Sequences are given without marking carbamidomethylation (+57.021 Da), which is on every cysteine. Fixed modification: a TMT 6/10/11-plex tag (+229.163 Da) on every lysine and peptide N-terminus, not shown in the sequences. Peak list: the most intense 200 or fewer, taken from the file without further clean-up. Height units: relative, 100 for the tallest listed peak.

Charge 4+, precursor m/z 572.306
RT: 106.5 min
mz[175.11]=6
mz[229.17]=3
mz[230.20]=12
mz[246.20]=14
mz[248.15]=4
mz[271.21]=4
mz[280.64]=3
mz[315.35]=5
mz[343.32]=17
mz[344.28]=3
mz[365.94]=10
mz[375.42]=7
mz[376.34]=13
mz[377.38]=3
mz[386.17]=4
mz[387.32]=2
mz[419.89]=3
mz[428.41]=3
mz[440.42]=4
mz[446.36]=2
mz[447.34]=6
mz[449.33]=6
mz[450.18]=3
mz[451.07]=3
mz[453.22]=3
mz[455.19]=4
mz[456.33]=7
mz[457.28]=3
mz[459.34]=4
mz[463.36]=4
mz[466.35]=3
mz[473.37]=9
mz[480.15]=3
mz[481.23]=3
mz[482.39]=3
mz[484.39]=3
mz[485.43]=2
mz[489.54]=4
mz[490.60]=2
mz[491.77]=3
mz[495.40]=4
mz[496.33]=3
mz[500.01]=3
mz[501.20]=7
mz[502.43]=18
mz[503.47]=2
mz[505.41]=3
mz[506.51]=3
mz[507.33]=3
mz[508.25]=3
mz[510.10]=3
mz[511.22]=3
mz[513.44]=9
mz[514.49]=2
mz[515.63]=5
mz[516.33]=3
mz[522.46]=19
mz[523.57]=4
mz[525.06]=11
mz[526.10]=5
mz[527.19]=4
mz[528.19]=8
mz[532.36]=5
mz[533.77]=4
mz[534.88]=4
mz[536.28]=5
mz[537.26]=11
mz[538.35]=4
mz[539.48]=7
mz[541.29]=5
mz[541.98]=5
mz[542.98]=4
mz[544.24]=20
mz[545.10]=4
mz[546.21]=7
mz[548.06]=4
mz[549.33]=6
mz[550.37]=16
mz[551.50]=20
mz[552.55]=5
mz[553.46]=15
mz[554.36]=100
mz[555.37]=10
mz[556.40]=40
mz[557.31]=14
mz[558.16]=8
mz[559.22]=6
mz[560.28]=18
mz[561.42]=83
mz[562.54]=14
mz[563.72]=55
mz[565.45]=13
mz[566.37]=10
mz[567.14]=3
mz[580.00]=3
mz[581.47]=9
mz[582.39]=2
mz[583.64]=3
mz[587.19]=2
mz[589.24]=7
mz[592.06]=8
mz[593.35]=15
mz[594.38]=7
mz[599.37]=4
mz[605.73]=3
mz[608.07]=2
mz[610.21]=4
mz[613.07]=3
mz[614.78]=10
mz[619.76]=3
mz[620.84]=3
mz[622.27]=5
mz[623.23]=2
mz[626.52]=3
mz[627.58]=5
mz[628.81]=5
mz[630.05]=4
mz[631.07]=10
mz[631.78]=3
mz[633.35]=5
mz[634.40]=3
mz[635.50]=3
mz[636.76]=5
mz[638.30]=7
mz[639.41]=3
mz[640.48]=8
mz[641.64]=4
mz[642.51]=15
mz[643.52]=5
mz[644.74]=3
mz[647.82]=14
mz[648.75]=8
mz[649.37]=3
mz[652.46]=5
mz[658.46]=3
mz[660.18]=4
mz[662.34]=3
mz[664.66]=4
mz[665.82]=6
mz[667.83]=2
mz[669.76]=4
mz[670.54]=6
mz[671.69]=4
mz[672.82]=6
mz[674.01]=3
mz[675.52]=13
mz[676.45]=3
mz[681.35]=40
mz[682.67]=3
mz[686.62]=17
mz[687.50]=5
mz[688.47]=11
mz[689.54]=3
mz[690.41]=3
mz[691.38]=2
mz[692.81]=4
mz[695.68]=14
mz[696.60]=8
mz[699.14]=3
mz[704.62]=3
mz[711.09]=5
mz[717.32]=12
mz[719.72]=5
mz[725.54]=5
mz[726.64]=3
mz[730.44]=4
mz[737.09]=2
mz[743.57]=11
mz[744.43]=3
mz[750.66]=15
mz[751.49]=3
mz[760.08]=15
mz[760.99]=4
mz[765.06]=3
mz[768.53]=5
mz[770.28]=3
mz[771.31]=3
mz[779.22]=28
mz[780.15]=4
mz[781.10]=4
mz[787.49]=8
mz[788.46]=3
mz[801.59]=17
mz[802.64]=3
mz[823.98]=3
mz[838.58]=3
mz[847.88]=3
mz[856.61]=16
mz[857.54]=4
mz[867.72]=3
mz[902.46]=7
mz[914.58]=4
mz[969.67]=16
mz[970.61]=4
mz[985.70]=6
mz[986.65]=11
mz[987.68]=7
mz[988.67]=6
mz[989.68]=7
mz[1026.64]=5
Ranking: not identified

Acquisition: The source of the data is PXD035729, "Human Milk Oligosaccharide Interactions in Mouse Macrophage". The sample comes from Mus musculus. Conditions of this sample: strain: RAW 264.7; material: macrophage cells; extract: streptavidin enrichment of probe-crosslinked proteins. Digestion protease: trypsin. Acquired with CID fragmentation. MS2 resolution: low (0.5 m/z tolerance).